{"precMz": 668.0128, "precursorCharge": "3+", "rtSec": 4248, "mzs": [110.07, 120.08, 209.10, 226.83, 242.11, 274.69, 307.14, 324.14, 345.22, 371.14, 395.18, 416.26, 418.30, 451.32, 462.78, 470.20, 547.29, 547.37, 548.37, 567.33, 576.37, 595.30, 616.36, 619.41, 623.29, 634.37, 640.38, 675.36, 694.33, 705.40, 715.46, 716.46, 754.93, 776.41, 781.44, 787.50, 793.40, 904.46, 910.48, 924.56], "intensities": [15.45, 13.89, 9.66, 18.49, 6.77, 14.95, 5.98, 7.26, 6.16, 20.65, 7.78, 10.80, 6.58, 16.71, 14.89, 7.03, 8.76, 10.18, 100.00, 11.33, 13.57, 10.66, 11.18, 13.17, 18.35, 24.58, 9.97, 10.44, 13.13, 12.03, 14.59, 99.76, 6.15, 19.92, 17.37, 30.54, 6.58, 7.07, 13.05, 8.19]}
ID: [TMTpro]-LESFESTQTQMAGLR, 0.99
Precursor error: +0.2 ppm; Cleavages seen: 9 of 14; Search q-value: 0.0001; From protein: Putative inactivated Zn-dependent peptidase, PMBA ortholog (pmbA, Q6MPA0); Position in protein: 41-55; Order taken from the database: E2-S3, S6-T7, Q10-M11, G13-R15
Identified fragments: 120.08 [imm(F)]; 345.22 [y3]; 416.26 [y4]; 418.30 [b1]; 616.36 [b3-H2O]; 634.37 [b3]; 675.36 [y6]; 776.41 [y7]; 781.44 [b4]; 904.46 [y8]; 910.48 [b5]

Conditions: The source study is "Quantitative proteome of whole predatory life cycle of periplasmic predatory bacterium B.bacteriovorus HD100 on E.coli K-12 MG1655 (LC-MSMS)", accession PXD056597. The sample was obtained from Bdellovibrio bacteriovorus HD100. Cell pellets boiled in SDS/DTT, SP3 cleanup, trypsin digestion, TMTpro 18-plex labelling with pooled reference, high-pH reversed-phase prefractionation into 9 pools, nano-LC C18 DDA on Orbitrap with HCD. Recorded for this sample: strain: HD100 and K-12 MG1655; material: cell pellet; genotype: wild type; medium: Ca/HEPES buffer. Proteins were proteolysed with trypsin. Instrument for these spectra: Orbitrap Fusion Lumos.